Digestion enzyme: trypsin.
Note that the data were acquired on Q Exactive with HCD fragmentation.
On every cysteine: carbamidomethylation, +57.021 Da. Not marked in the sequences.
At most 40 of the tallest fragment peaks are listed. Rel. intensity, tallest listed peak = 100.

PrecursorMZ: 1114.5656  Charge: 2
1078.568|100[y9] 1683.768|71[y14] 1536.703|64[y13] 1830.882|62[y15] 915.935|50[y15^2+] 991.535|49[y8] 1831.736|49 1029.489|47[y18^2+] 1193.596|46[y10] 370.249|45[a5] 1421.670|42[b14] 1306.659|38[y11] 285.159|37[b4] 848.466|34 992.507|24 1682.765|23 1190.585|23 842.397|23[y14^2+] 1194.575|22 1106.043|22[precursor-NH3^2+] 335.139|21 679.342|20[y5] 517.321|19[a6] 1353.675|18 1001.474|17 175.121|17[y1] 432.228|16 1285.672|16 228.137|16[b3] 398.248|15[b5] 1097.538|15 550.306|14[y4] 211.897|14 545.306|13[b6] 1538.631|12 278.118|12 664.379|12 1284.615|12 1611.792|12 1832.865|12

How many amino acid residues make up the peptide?
Residues: 20.

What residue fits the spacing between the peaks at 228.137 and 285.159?
A gap of 57.022 fits glycine (G), residue mass 57.021.

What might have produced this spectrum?
GIGGIFFDDLDSPSKEEVFR
How sure: 99%